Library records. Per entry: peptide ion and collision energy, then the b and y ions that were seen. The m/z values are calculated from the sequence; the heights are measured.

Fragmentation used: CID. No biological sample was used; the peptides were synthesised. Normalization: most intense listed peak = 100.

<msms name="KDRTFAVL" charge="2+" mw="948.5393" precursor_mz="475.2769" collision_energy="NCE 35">
<peak_mz>231.17 244.13 324.68 360.20 400.23 409.73 411.23 648.35 706.42 719.38 818.45 821.45</peak_mz>
<h>4 2 1 7 1 100 2 2 5 9 6 5</h>
<ann>"y2" "b2" "b5++" "b6++" "b3" "b7++" "y7++" "b5" "y6" "b6" "b7" "y7"</ann>
</msms>

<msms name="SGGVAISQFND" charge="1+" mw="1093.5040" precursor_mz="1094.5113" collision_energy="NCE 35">
<peak_mz>372.19 395.16 485.27 523.21 572.30 610.25 700.36 723.33 794.37 847.43 950.46 961.47 1007.48</peak_mz>
<h>4 7 25 5 8 58 32 38 28 100 17 57 4</h>
<ann>"b5" "y3" "b6" "y4" "b7" "y5" "b8" "y6" "y7" "b9" "y9" "b10" "y10"</ann>
</msms>

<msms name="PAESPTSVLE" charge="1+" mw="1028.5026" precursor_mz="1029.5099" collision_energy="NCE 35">
<peak_mz>298.14 385.17 482.22 583.27 645.35 670.30 732.38 769.37 861.42 882.46</peak_mz>
<h>6 35 6 35 58 17 23 79 2 100</h>
<ann>"b3" "b4" "b5" "b6" "y6" "b7" "y7" "b8" "y8" "b9"</ann>
</msms>

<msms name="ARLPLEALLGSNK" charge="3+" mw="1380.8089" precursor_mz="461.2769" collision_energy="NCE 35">
<peak_mz>259.65 316.19 340.71 348.19 351.71 376.23 405.21 432.77 489.31 518.29 561.34 631.38 680.41 751.45 864.53</peak_mz>
<h>3 2 2 4 2 6 53 35 100 26 2 2 2 5 6</h>
<ann>"y5++" "y6++" "b6++" "y3" "y7++" "b7++" "y4" "b8++" "b9++" "y5" "b11++" "y6" "b6" "b7" "b8"</ann>
</msms>

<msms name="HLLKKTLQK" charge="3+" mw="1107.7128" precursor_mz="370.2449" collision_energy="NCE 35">
<peak_mz>147.11 246.67 251.15 275.17 309.20 310.72 361.24 364.23 388.26 417.78 429.79 481.81 486.33 489.30 492.33 617.40 620.42</peak_mz>
<h>7 2 31 2 20 39 11 100 9 5 16 20 17 30 14 5 2</h>
<ann>"y1" "b4++" "b2" "y2" "y5++" "b5++" "b6++" "b3" "y3" "b7++" "y7++" "b8++" "y8++" "y4" "b4" "y5" "b5"</ann>
</msms>

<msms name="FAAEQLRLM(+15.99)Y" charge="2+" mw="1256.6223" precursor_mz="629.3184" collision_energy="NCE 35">
<peak_mz>182.08 219.11 290.15 329.12 408.72 419.19 420.23 442.20 465.26 484.75 520.27 538.78 547.25 555.78 598.30 660.34 711.39 816.44 839.44 929.52 968.49 1039.52 1076.56 1110.56</peak_mz>
<h>1 10 6 14 1 9 6 22 8 1 18 100 12 3 56 18 33 38 31 28 17 26 7 2</h>
<ann>"y1" "b2" "b3" "y2" "b7++" "b4" "y6++" "y3" "b8++" "y7++" "y8++" "b9++" "b5" "y9++" "y4" "b6" "y5" "b7" "y6" "b8" "y7" "y8" "b9" "y9"</ann>
</msms>